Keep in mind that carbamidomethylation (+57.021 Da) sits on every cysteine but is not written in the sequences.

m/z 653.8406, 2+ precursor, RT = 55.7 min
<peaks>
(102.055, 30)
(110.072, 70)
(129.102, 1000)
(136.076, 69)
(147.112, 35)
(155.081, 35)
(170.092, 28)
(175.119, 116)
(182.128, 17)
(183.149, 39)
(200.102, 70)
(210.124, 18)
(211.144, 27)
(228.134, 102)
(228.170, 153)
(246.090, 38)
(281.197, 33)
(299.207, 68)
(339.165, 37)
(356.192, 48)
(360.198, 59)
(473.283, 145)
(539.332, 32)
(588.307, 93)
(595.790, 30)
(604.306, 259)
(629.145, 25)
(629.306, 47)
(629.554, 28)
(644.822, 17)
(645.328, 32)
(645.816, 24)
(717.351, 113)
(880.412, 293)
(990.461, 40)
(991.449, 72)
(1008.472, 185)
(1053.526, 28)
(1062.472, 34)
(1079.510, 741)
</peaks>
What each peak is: {"y1 +R": 175.119, "y3 +AN": 360.198, "y4 +I": 473.283, "y5 +D": 588.307, "y6 +E": 717.351, "y7 +Y": 880.412, "y8 +Q": 1008.472, "y9 +A": 1079.510, "y10 2+ +K": 604.306, "b2 +VK": 228.170, "b3 +A": 299.207, "y8-H2O": 990.461, "y8-NH3": 991.449, "y10-NH3 2+": 595.790, "b2-NH3": 211.144, "b3-H2O": 281.197, "prec-NH3 2+": 645.328, "internal AQ": 200.102, "immonium E": 102.055, "immonium Y": 136.076}
Rank 1: VKAQYEDIANR (near certain)
Molecular formula: C56H91N17O19
Calculated mass: 1305.6677 Da
Intensity explained: 61%
Residues whose order the peaks leave open: A9-N10

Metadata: In terms of species, the sample is from Homo sapiens. Recorded for this sample: material: cell line; strain: OVCA433. Fragmentation used: HCD.